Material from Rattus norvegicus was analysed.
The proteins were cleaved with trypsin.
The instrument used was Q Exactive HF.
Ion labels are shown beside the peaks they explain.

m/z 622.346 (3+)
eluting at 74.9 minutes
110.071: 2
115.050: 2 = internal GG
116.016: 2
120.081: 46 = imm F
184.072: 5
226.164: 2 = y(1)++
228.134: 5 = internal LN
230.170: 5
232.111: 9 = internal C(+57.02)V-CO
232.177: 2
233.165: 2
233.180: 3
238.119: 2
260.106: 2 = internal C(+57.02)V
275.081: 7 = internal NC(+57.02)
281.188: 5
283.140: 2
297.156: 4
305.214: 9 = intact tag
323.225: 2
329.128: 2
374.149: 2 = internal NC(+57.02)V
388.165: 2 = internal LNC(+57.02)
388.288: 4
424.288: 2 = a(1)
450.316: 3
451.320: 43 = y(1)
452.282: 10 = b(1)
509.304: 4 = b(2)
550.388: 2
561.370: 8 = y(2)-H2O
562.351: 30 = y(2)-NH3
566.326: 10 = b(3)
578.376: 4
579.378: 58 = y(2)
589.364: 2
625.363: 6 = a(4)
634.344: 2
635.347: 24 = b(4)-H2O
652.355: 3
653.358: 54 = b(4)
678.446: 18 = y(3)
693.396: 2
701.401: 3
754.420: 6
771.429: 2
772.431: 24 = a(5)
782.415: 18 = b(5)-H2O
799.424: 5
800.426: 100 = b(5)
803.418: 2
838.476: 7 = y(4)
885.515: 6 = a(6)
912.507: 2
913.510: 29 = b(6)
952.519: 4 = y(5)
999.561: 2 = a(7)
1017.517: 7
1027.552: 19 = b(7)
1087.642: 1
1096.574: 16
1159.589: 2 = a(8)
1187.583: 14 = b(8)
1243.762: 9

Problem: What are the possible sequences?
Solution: (+304.21)-FGGSFLNC(+57.02)VQK(+304.21), firm

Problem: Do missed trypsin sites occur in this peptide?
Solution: Missed sites: 0.